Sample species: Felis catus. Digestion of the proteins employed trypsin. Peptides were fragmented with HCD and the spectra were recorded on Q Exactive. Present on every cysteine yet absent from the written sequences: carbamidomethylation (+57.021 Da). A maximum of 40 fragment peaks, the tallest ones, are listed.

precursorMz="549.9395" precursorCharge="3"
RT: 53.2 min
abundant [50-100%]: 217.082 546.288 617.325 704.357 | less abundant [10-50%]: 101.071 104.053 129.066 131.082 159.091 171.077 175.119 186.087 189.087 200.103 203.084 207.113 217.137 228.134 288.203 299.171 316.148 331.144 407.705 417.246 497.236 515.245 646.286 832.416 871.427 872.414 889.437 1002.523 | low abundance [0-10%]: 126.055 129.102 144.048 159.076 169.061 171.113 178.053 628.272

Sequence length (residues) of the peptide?
It contains 15 residues.

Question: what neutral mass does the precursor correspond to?
Multiplying (m/z − 1.00728) by 3 gives a neutral mass of 1646.797 Da.

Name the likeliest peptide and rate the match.
SEVQAMLGQSAEELR
How sure: 0.99

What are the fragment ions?
mz,ion
101.071,immonium Q
104.053,immonium M
131.082,internal SA-CO
159.076,internal SA
171.113,internal LG
175.119,y1
186.087,internal GQ
189.087,a2
200.103,internal QA
203.084,internal AM
217.082,b2
228.134,internal VQ
288.203,y2
299.171,internal VQA
316.148,b3
331.144,internal QAM
407.705,y7-H2O²⁺
417.246,y3
497.236,b5-H2O
515.245,b5
546.288,y4
617.325,y5
628.272,b6-H2O
646.286,b6
704.357,y6
832.416,y7
871.427,y8-H2O
872.414,y8-NH3
889.437,y8
1002.523,y9

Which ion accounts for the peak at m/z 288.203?
What appears at m/z 288.203 is y2, namely the last 2 residues (LR), charge 1+.

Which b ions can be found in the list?
b2, b3, b5 and b6.